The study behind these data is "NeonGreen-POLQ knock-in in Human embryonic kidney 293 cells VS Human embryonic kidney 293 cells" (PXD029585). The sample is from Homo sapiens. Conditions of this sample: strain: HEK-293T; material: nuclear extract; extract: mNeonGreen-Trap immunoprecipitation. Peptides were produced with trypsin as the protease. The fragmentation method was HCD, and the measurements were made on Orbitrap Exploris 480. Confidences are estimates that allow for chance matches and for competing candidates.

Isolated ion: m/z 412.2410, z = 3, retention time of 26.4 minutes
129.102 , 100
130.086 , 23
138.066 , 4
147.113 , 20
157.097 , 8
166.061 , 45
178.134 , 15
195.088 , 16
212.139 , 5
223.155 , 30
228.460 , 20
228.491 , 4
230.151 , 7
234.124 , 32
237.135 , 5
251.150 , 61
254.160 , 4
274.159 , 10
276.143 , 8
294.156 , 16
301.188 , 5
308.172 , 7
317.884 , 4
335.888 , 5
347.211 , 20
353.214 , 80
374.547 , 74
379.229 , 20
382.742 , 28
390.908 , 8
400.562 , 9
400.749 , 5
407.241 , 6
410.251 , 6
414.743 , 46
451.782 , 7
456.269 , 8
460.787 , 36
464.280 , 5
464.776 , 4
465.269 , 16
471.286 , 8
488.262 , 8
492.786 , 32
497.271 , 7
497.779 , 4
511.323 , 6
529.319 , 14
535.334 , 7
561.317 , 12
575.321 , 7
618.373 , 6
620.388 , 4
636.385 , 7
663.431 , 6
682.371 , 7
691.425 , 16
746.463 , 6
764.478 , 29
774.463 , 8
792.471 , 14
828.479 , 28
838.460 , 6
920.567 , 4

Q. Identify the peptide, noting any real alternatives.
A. LHGVPRPLAM[Oxidation]K (secure)

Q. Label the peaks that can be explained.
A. 129.102 (y1-H2O) | 374.547 (y10^3) | 251.150 (b2) | 414.743 (y7^2) | 460.787 (y9-CH4SO^2) | 492.786 (y9^2) | 223.155 (a2) | 764.478 (y7-CH4SO) | 828.479 (y7) | 382.742 (y7-CH4SO^2) | 130.086 (y1-NH3) | 147.113 (y1) | 379.229 (b7^2) | 294.156 (int(HGV)) | 529.319 (y10-CH4SO^2) | 561.317 (y10^2) | 471.286 (b9^2) | 390.908 (parent-CH4SO^3) | 575.321 (y5) | 308.172 (b3) | 230.151 (y2-CH4SO) | 682.371 (int(PRPLAM[Oxidation])) | 535.334 (int(PRPLA)) | 407.241 (b4) | 511.323 (y5-CH4SO) | 410.251 (int(GVPR)) | 464.280 (y8^2) | 301.188 (y3-CH4SO) | 920.567 (y9-CH4SO)